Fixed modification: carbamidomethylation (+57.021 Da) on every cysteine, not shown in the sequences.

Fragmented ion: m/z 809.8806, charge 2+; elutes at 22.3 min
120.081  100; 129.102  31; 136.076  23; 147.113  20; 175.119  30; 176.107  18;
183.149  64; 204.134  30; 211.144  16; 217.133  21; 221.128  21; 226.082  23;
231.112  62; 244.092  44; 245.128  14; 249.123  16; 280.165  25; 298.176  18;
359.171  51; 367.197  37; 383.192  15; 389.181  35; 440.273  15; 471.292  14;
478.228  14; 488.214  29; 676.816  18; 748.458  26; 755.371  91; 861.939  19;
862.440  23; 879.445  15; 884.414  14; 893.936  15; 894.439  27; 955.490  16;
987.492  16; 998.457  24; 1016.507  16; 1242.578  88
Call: FTQPFNEPYQYGK (confidence 99%)
Modifications: none
Chemical formula: C77H103N17O22
Explained intensity: 67%
Bonds covered: 8 of 12
Protein: FAD dependent pyridine nucleotide-disulfide oxidoreductase family protein (Cst_c24490, L7VRY4)
Measured neutral mass: 1617.747 Da
Stretches of unproven order: F1-T2, P4-F5, P8-Q10
Fragment ions:
- 120.081: immonium F
- 129.102: y1-H2O
- 136.076: immonium Y
- 147.113: y1
- 204.134: y2
- 217.133: PF-CO internal
- 221.128: a2
- 226.082: NE-H2O internal
- 231.112: b2-H2O
- 244.092: NE internal
- 245.128: PF internal
- 249.123: b2
- 359.171: b3-H2O
- 367.197: y3
- 389.181: PYQ internal
- 478.228: y4-NH3
- 488.214: PFNE internal
- 676.816: y11-H2O++
- 755.371: y6
- 884.414: y7
- 998.457: y8
- 1242.578: y10

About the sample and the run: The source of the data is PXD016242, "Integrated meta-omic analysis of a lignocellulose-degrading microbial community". Conditions of this sample: organism: SEM1b microbial consortium (Ruminiclostridium thermocellum, Coprothermobacter proteolyticus, Methanothermobacter thermautotrophicus and others); material: cells from culture; medium: spruce cellulose medium; time: 13 h. Enzyme: trypsin. The spectra come from Q Exactive, and fragmentation was by HCD.